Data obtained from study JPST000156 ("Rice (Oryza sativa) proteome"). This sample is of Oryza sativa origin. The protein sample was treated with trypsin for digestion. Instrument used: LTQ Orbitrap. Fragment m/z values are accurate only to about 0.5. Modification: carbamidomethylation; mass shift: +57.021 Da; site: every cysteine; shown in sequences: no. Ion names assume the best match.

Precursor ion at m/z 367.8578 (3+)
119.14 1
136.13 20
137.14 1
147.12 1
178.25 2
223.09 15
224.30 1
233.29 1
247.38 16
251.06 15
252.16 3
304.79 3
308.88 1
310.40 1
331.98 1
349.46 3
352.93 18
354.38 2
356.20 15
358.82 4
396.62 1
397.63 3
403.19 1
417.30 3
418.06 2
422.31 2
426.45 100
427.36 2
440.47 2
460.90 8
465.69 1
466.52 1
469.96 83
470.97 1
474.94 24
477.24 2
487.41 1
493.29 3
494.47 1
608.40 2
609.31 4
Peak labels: 422.31 [y3], 493.29 [y4], 247.38 [y4++], 304.79 [y5++], 397.63 [y7++], 426.45 [y8++], 469.96 [y9++], 251.06 [b2], 609.31 [b6], 417.30 [y8-H2O++], 460.90 [y9-H2O++], 223.09 [a2], 136.13 [imm Y]
Match: YSGSVDAFKK, almost certain
Modified residues: none | Formula: C50H76N12O16 | Monoisotopic mass: 1100.5502 Da | Precursor mass error: +1.2 ppm | Bonds covered: 6 of 9 | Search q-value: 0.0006 | Protein: Os10g0573800 protein (Os10g0573800, A3C7K0) | Order taken from the database: S4-V5, F8-K10